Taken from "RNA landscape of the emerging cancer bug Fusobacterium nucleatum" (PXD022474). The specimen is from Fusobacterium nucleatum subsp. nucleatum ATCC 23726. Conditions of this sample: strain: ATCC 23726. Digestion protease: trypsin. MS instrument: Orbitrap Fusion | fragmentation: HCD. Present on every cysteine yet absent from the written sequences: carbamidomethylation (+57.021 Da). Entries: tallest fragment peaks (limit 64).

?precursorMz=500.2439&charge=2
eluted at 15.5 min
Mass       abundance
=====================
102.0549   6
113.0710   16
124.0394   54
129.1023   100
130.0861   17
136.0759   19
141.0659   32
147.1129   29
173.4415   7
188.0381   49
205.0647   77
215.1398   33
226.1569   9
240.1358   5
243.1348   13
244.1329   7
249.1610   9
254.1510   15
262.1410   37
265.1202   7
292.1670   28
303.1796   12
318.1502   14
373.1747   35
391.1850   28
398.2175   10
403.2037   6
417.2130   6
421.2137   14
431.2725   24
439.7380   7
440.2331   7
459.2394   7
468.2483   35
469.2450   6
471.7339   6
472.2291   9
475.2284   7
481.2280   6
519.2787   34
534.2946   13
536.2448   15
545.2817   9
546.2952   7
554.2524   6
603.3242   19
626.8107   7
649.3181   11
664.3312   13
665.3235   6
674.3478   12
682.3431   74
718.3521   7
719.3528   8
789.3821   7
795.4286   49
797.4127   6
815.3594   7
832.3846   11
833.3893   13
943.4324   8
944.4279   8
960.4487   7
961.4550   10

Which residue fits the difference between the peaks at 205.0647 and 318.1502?
Here the gap is 113.0855, a match for leucine or isoleucine (L/I) with its residue mass of 113.0841.

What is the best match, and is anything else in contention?
GM[+15.9949]IYKEDK
Reliability: 0.99
Not ruled out: -

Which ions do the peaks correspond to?
Imm-E at 102.0549; y1-H2O at 129.1023; y1-NH3 at 130.0861; Imm-Y at 136.0759; b2-CH4SO at 141.0659; y1 at 147.1129; b2 at 205.0647; y2-H2O at 244.1329; b3-CH4SO at 254.1510; y2 at 262.1410; b3 at 318.1502; y3-H2O at 373.1747; y3 at 391.1850; y6^2+ at 398.2175; b4-CH4SO at 417.2130; y7-CH4SO^2+ at 439.7380; precursor-CH4SO^2+ at 468.2483; y7^2+ at 471.7339; y4 at 519.2787; int IYKE at 534.2946; y5-H2O at 664.3312; y5 at 682.3431; b7-CH4SO at 789.3821; y6 at 795.4286

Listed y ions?
y1, y2, y3, y4, y5, y6 and y7.

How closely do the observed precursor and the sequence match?
The error is -1.0 ppm relative to the theoretical m/z of 500.2444.